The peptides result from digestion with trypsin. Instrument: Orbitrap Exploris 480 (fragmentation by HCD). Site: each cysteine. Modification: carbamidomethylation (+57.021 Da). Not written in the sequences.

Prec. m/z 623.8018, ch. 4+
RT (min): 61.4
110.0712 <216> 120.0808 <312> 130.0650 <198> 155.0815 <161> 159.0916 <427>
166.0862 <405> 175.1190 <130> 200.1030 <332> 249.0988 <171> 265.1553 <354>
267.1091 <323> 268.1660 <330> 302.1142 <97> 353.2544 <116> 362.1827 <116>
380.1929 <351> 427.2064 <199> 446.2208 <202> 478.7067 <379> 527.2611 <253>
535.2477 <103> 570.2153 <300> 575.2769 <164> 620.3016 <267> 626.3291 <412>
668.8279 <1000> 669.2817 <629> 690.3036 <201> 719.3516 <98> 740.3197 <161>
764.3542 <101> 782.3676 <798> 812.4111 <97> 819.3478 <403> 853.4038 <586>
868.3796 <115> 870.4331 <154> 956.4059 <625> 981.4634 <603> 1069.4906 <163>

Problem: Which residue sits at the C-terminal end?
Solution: Arginine [R].

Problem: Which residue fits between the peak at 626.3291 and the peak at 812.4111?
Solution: Gap: 186.0820 | Match: tryptophan (W) | Residue mass: 186.0793

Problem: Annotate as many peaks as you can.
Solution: {"y1": 175.12, "y5": 575.28, "y6": 690.30, "y7": 819.35, "y8": 956.41, "y8 2+": 478.71, "y9": 1069.49, "y9 2+": 535.25, "y11 2+": 620.30, "y12 2+": 668.83, "y12 3+": 446.22, "y13 2+": 719.35, "b2": 267.11, "b3": 380.19, "b4": 527.26, "b5": 626.33, "b6": 812.41, "b2-H2O": 249.10, "b3-H2O": 362.18, "internal PG": 155.08, "internal PGL": 268.17, "internal WD": 302.11, "immonium H": 110.07, "immonium F": 120.08, "immonium W": 159.09}

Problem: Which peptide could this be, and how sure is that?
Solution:
- EHIFVWDQTPGLIHEDEAAER	99%